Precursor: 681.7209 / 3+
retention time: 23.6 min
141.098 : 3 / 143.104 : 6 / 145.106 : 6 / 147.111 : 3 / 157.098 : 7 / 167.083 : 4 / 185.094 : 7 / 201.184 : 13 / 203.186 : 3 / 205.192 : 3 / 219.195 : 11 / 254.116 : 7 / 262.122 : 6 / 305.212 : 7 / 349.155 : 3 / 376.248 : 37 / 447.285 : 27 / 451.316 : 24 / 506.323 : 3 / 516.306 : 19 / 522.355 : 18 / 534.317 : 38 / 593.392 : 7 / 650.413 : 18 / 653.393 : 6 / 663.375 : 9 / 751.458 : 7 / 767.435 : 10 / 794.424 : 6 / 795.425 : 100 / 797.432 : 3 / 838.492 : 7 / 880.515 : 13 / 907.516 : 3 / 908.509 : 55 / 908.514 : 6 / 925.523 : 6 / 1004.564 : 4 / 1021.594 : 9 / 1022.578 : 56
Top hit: (itraq8)-AASFNIIPSSTGAAK(itraq8)
Confidence: confident, 99%
PTMs: an iTRAQ 8-plex tag on the N-terminus and an iTRAQ 8-plex tag on K15; Calculated monoisotopic mass: 2042.1622 Da; Order not shown by the fragments: F4-N5
Assignments: 305.21 cleaved tag; 376.25 b1; 447.29 b2; 451.32 y1; 506.32 a3; 516.31 b3-H2O; 522.36 y2; 534.32 b3; 593.39 y3; 650.41 y4; 663.38 b4-H2O; 751.46 y5; 767.44 a5; 795.43 b5; 838.49 y6; 880.52 a6; 907.52 y7-H2O; 908.51 b6; 925.52 y7; 1004.56 b7-NH3; 1021.59 b7; 1022.58 y8

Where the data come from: The sample was obtained from Arachis hypogaea. Proteolytic enzyme: trypsin. The instrument in this experiment was TripleTOF 5600.